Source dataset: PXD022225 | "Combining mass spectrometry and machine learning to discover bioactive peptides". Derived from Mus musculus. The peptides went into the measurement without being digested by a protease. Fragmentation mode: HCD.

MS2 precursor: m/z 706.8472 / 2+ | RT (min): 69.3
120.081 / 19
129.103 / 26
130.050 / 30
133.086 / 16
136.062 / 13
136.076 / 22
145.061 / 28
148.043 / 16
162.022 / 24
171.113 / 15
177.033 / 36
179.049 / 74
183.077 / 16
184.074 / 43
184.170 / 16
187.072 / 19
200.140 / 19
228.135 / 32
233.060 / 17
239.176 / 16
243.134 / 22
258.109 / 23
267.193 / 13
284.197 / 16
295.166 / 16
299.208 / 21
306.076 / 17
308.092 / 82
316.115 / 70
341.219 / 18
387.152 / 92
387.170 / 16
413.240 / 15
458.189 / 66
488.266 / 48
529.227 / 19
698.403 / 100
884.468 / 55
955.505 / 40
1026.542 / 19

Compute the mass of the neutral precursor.
1411.680 Da, found by subtracting 1.00728 from the m/z and multiplying the difference by 2.

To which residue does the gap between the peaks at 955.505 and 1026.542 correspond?
It works out to 71.037, which fits alanine (A) (residue mass 71.037).

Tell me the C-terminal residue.
C, that is, cysteine.

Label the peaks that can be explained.
m/z 488.266: y4
m/z 698.403: y6 +PL
m/z 884.468: y8 +GE
m/z 955.505: y9 +A
m/z 1026.542: y10 +A
m/z 130.050: b1 +(+42.01)-S
m/z 316.115: b3 +AD
m/z 387.152: b4 +A
m/z 458.189: b5 +A
m/z 529.227: b6 +A
m/z 183.077: b2-H2O
m/z 187.072: int. AD
m/z 258.109: int. ADA

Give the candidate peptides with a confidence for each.
(+42.01)-SADAAAGEPLPRLC, confident, 99%

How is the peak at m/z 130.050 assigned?
At m/z 130.050 the ion is b1, which denotes the first residue (S), charge 1+.

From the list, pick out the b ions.
b1, b3, b4, b5 and b6.